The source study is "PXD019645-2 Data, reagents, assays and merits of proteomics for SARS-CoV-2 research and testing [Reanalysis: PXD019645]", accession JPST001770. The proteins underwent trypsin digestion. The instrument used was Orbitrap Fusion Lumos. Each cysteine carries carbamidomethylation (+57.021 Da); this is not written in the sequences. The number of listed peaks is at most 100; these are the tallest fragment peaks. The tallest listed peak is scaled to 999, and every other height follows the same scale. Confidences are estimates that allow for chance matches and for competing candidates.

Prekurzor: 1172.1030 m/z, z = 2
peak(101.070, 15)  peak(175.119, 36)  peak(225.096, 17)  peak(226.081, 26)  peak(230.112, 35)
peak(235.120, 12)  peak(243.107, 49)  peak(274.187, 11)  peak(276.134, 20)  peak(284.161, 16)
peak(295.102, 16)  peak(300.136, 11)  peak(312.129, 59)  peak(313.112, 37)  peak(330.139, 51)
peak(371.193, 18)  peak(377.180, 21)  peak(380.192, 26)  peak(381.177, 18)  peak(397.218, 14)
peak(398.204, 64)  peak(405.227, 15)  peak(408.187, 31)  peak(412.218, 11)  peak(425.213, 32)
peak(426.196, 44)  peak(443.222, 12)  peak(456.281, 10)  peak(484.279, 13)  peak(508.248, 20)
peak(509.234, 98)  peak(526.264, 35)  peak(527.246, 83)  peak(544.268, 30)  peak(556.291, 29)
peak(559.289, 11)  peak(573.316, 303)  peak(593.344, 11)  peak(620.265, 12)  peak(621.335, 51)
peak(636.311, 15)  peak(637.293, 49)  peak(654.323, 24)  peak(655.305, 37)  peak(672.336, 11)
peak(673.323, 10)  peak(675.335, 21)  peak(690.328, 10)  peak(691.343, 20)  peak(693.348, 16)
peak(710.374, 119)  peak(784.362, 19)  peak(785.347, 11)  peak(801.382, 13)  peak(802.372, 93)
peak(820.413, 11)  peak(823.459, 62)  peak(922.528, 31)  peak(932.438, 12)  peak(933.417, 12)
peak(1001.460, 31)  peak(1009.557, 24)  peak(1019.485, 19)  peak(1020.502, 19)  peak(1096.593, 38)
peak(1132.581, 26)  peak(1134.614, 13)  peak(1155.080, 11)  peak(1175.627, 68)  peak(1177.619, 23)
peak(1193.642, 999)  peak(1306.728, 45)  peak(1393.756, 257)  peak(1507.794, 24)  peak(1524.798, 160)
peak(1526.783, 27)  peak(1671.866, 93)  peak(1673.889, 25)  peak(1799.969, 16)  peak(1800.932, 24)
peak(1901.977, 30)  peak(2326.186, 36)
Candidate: QNSLTQFMSIPSSVIHPAMVR
Certainty: 99%
Other candidates: none
PTMs: none
Formula: C102H167N29O30S2
Monoisotopic mass: 2342.1875 Da
Intensity explained: 78%
Bond coverage: 18 of 20
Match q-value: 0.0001
Residues the ladder does not order: Q1-N2, P17-A18
Assignments: [(1193.642, "y11"), (573.316, "y5"), (1393.756, "y13"), (1524.798, "y14"), (710.374, "y6"), (1671.866, "y15"), (802.372, "b7-NH3"), (527.246, "b5-NH3"), (1175.627, "y11-H2O"), (823.459, "y7"), (312.129, "b3-H2O"), (330.139, "b3"), (621.335, "int. PSSVIH"), (243.107, "b2"), (1306.728, "y12"), (426.196, "b4-NH3"), (1096.593, "y10"), (313.112, "b3-NH3"), (655.305, "b6-NH3"), (175.119, "y1"), (526.264, "b5-H2O"), (230.112, "int. TQ"), (425.213, "b4-H2O"), (922.528, "y8"), (544.268, "b5"), (556.291, "y5-NH3"), (226.081, "b2-NH3"), (654.323, "b6-H2O"), (1009.557, "y9"), (377.180, "int. TQF"), (276.134, "int. QF"), (371.193, "int. PSSV"), (225.096, "b2-H2O"), (693.348, "y6-NH3"), (405.227, "y3"), (101.070, "a1"), (801.382, "b7-H2O"), (443.222, "b4"), (933.417, "b8-NH3"), (235.120, "int. HP"), (274.187, "y2"), (672.336, "b6"), (300.136, "int. PAM")]